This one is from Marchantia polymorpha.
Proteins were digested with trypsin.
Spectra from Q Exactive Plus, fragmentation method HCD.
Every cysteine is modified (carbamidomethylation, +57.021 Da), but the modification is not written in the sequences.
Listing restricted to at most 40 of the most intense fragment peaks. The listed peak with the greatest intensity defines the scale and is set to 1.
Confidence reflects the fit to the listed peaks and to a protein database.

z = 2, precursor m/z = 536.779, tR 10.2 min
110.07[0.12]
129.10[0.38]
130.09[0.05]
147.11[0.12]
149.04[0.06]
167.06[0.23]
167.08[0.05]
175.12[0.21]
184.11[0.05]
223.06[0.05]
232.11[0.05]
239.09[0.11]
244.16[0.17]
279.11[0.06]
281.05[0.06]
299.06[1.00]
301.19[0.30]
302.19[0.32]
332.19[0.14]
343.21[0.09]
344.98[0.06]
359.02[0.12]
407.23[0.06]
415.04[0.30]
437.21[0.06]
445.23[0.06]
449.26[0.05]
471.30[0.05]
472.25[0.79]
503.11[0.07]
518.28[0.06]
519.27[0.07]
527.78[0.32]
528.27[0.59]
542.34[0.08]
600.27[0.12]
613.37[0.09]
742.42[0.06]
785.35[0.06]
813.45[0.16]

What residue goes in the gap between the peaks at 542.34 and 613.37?
Between the peaks lies a gap of 71.03, matching alanine (A), for which the residue mass is 71.04.

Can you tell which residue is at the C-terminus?
Arginine, written R.

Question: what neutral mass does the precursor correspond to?
Taking the proton mass 1.00728 off the m/z and then multiplying by 2 gives 1071.543 Da.

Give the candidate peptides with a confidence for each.
1) QMAEAAKPAR, 0.90

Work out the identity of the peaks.
175.12 y1; 232.11 a2; 343.21 y3; 407.23 y8++; 471.30 y4; 527.78 precursor-H2O++; 528.27 precursor-NH3++; 542.34 y5; 613.37 y6; 742.42 y7; 813.45 y8

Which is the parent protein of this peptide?
nicotinate-nucleotide diphosphorylase (carboxylating) (AXG93_3036s1260, A0A176W7N6), residues 330 to 339; the same sequence is also encoded elsewhere (other genes: 1).

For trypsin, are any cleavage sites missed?
None.